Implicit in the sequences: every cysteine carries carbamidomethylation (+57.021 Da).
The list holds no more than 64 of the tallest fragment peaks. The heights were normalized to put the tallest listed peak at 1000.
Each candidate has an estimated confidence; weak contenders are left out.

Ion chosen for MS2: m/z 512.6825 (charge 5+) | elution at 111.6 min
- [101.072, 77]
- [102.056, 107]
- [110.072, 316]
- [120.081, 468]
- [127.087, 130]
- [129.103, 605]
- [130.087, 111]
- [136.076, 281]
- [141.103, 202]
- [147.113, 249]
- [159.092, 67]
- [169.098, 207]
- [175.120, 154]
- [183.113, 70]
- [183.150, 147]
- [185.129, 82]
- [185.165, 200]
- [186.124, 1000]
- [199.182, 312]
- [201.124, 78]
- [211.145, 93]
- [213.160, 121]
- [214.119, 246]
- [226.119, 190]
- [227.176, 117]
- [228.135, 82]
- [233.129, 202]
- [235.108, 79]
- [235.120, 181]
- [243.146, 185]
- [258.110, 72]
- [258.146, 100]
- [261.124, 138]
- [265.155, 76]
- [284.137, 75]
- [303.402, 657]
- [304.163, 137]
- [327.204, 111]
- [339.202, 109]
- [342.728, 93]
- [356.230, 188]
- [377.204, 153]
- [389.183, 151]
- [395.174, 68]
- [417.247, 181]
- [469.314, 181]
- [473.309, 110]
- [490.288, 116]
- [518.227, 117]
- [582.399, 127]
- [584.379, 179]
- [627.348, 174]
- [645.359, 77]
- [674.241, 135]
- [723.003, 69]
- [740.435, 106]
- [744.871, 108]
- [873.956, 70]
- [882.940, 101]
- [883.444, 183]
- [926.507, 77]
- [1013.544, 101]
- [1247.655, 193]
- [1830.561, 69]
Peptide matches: {"NVLLNKLPYQEPHSWIHLTEK": "confident, 99%"}
Mods: none | Mass error: +4.5 ppm | Species: Drosophila melanogaster | Measured neutral mass: 2558.376 Da | Order not shown by the fragments: N1-V2, L4-L7, P8-E11, P12-H13, T19-E20
Assigned peaks: 101.072 -> immonium Q, 102.056 -> immonium E, 110.072 -> immonium H, 129.103 -> y1-H2O, 130.087 -> y1-NH3, 136.076 -> immonium Y, 147.113 -> y1, 159.092 -> immonium W, 186.124 -> a2, 214.119 -> b2, 258.146 -> y2-H2O, 327.204 -> b3, 356.230 -> internal LNK, 377.204 -> y3, 389.183 -> internal PYQ, 469.314 -> internal LLNK, 490.288 -> y4, 518.227 -> internal PYQE, 627.348 -> y5, 740.435 -> y6, 882.940 -> y14(2+), 883.444 -> y14(2+) M+1, 926.507 -> y7, 1013.544 -> y8, 1247.655 -> y10

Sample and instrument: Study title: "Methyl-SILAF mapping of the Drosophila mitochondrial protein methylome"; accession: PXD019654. Organism(s): Drosophila melanogaster. Digested with trypsin. For these spectra the fragmentation method was HCD.